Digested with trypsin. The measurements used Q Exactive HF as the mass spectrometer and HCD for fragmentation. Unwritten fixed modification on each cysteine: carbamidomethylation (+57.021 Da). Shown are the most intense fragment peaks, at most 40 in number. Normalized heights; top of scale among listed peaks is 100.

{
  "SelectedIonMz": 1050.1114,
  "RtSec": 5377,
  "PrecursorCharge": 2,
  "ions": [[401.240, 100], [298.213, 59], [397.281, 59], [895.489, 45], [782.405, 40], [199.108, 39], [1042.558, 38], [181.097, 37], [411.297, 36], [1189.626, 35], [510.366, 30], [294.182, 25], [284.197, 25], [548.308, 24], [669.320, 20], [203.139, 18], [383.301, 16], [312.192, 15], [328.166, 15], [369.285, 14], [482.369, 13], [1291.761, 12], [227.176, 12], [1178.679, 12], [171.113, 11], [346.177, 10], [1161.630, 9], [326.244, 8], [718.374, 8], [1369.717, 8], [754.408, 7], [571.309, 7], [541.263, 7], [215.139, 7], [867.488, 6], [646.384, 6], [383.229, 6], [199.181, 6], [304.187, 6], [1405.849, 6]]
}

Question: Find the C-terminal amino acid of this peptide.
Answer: Residue: alanine (A).

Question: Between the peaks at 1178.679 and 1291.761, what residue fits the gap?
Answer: The match is leucine or isoleucine (L/I): gap 113.082, residue mass 113.084.

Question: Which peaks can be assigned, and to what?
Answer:
y2 +IA: 203.14
y3 +T: 304.19
y4 +P: 401.24
y5 +F: 548.31
b2 +IL: 227.18
b3 +A: 298.21
b4 +L: 411.30
b5 +V: 510.37
b12: 1178.68
b13 +I: 1291.76
y4-H2O: 383.23
a2: 199.18
a4: 383.30
a5: 482.37
internal ALV: 284.20
internal PTI-H2O: 294.18
internal PTI: 312.19
internal FPT-H2O: 328.17
internal FPT: 346.18
internal LALV: 397.28
internal PGGISE: 541.26

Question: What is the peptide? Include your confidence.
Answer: ILALVPGGISEQILFFPTIA
Confidence: very strong, 99%

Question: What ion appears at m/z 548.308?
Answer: Peak m/z 548.308 -> y5: the last 5 residues (FPTIA), charge 1+.

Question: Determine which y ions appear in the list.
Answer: y2, y3, y4 and y5.

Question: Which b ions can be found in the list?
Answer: b2, b3, b4, b5, b12 and b13.